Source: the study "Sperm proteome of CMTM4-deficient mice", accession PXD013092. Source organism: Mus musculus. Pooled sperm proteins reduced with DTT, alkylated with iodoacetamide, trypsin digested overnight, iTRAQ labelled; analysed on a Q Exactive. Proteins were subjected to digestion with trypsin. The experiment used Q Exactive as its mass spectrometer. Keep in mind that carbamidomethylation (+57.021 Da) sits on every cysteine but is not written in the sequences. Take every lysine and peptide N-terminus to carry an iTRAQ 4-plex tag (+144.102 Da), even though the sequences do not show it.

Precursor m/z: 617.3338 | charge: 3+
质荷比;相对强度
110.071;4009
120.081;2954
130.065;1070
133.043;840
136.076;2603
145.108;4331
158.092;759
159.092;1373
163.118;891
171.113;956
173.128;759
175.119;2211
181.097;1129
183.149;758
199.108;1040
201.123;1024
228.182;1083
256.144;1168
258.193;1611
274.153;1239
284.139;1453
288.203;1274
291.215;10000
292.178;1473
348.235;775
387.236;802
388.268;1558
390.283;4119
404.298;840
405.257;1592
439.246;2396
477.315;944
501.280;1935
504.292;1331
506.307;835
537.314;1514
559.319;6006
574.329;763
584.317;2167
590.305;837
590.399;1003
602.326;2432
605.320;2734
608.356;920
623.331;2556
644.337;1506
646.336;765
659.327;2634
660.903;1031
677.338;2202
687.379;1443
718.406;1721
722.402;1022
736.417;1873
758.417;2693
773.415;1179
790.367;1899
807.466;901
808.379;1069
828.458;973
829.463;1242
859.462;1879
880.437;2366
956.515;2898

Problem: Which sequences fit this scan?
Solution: FFPSLASPTAQPLSSR (prob. 99%)

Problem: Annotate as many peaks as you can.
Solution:
| m/z | ion |
|---|---|
| 175.119 | y1 |
| 559.319 | y5 |
| 687.379 | y6 |
| 758.417 | y7 |
| 859.462 | y8 |
| 956.515 | y9 |
| 292.178 | b1 |
| 439.246 | b2 |
| 623.331 | b4 |
| 736.417 | b5 |
| 158.092 | y1-NH3 |
| 605.320 | b4-H2O |
| 718.406 | b5-H2O |
| 120.081 | F immonium |
| 145.108 | intact tag |